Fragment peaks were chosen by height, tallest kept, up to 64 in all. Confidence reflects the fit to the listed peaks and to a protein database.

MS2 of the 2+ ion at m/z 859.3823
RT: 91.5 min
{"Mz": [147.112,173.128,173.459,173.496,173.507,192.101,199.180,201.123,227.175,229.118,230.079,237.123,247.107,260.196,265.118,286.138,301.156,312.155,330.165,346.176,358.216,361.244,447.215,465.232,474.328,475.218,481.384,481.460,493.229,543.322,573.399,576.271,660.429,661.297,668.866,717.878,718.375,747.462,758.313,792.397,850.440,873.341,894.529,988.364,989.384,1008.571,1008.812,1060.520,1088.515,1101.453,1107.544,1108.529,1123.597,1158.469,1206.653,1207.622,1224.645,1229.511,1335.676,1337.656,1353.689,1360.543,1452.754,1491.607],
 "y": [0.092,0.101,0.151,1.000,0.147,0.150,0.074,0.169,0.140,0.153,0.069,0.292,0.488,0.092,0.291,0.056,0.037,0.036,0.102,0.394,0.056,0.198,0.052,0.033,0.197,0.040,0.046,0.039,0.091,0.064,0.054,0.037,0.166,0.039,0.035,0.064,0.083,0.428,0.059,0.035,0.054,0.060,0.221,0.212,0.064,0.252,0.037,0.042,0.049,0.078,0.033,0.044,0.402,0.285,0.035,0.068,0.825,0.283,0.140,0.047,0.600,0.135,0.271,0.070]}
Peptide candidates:
#1 LLMMAGIDDC[+58.0055]YTSAR: probable
Formula: C71H116N18O25S3
Theoretical neutral mass: 1716.7521 Da
Precursor mass error: -1.2 ppm
Bonds covered: 8 of 14
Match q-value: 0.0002
Species: Sus scrofa
Measured neutral mass: 1716.750 Da
Order not shown by the fragments: C10-R15
Peak identities: [(199.180, "a2"), (227.175, "b2"), (358.216, "b3"), (758.313, "y6"), (873.341, "y7"), (988.364, "y8"), (1101.453, "y9"), (1158.469, "y10"), (1229.511, "y11"), (1360.543, "y12"), (1491.607, "y13")]

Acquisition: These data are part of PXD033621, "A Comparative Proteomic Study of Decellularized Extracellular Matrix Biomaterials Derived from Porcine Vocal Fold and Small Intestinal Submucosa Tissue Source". The sample was prepared from Sus scrofa. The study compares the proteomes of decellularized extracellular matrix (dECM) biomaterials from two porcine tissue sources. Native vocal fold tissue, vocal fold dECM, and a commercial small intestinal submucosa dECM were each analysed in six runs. Conditions of this sample: material: vocal fold; treatment: decellularized. Proteins were digested with trypsin. Note that the instrument was Orbitrap Fusion.